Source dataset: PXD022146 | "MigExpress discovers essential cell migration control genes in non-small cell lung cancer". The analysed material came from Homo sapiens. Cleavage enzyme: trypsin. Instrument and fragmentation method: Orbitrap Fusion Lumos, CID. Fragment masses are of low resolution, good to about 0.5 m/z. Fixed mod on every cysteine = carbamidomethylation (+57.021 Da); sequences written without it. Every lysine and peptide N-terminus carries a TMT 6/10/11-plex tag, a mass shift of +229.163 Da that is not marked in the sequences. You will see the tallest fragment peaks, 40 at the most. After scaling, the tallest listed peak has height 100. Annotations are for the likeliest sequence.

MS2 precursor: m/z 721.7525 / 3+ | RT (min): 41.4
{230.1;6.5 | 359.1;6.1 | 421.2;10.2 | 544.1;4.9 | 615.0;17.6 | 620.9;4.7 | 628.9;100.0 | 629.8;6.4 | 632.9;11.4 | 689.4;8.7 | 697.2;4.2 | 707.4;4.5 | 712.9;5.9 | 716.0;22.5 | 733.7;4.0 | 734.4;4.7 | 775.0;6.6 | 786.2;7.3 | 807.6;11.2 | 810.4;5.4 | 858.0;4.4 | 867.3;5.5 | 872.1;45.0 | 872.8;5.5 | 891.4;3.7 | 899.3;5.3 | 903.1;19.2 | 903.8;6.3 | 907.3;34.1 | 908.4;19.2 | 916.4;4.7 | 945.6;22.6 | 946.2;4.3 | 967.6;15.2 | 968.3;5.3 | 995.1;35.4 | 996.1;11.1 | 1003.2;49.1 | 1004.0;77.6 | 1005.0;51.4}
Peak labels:
421.2: y3
697.2: y5
907.3: y7
632.9: y8^2+
689.4: y9^2+
775.0: y11^2+
867.3: y13^2+
903.1: y14^2+
359.1: b1
544.1: b3
615.0: b4
786.2: b6
899.3: b7
628.9: b8^2+
733.7: b10^2+
807.6: b11^2+
872.1: b12^2+
945.6: b13^2+
995.1: b14^2+
716.0: p-18^3+
908.4: y7 isotope
Potential peptides:
1) EANAGNLKPLFEFVR, almost certain
PTMs: only the fixed ones; Chemical formula: C94[13C]8H161N23[15N]2O26; Calculated mass: 2162.2254 Da; Mass error: +4.8 ppm; Cleavages seen: 12 of 14; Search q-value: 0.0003; From protein: Elongator complex protein 6 (ELP6, Q0PNE2); Protein positions: 109-123; Taxon: Homo sapiens; Residues whose order the peaks leave open: G5-N6, P9-L10